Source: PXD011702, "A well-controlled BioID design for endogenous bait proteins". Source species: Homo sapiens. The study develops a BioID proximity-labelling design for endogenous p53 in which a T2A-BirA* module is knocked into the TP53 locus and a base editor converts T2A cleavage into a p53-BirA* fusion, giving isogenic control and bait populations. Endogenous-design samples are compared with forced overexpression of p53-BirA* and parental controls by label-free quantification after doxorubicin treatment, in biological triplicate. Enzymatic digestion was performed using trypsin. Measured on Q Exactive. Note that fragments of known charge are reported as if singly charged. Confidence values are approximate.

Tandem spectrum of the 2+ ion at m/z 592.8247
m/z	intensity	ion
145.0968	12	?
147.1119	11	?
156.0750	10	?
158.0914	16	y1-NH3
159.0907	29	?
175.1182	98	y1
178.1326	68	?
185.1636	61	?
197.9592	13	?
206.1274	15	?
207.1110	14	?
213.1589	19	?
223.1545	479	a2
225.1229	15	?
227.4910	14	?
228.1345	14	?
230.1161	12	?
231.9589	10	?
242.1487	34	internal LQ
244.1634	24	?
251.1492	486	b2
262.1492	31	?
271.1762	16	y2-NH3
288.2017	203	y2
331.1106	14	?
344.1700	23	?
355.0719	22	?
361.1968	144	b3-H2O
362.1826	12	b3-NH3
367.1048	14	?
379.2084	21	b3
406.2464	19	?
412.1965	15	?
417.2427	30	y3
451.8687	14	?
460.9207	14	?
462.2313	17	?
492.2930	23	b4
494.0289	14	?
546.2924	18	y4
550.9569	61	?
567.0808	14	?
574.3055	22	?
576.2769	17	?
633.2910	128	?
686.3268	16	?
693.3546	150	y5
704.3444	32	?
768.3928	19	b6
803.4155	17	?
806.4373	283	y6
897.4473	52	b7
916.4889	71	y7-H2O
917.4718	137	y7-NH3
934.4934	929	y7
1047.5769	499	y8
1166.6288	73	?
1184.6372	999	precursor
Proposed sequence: HLQLFEELR (high, 99%)
Modifications: none | Molecular formula: C54H85N15O15 | Precursor error: -0.1 ppm | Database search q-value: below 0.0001 | Protein: Pyruvate kinase PKM (PKM, P14618) | Termini: one end was not made by the enzyme